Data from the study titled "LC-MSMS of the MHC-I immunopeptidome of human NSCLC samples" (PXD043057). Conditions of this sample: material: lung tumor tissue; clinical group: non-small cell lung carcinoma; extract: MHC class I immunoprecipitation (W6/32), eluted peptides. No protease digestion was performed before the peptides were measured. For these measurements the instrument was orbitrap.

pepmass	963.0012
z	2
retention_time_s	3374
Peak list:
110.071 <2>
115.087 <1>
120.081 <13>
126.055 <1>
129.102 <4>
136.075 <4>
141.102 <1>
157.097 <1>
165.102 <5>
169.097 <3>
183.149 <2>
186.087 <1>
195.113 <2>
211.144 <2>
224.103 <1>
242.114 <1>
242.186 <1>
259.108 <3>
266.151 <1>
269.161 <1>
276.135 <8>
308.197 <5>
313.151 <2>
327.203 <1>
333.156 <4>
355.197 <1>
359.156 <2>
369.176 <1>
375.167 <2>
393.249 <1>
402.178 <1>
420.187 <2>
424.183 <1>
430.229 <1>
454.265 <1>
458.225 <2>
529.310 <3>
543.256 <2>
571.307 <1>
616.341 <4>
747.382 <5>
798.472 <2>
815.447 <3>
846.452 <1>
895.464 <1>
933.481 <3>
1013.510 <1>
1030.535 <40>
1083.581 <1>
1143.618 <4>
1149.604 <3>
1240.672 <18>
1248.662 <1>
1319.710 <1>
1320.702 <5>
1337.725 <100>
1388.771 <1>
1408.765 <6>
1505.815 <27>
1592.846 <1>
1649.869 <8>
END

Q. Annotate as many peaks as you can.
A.
529.310: y5
616.341: y6
747.382: y7
846.452: y8
933.481: y9
1030.535: y10
1143.618: y11
1240.672: y12
1337.725: y13
1408.765: y14
1505.815: y15
1592.846: y16
1649.869: y17
276.135: b2
333.156: b3
420.187: b4
895.464: b9
1013.510: y10-NH3
1319.710: y13-H2O
1320.702: y13-NH3
259.108: b2-NH3
402.178: b4-H2O
141.102: int(PA-CO)
169.097: int(PA)
183.149: int(PL-CO)
186.087: int(QG)
195.113: int(PP)
211.144: int(PL)
224.103: int(GSP-H2O)
242.114: int(GSP)
266.151: int(PAP)
308.197: int(PPL)
313.151: int(GSPA)
120.081: F immonium

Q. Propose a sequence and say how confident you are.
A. FQGSPAPPLPSVMSPSRVA (confidence 99%)

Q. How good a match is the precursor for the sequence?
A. Calc. m/z 963.0011, error +0.1 ppm.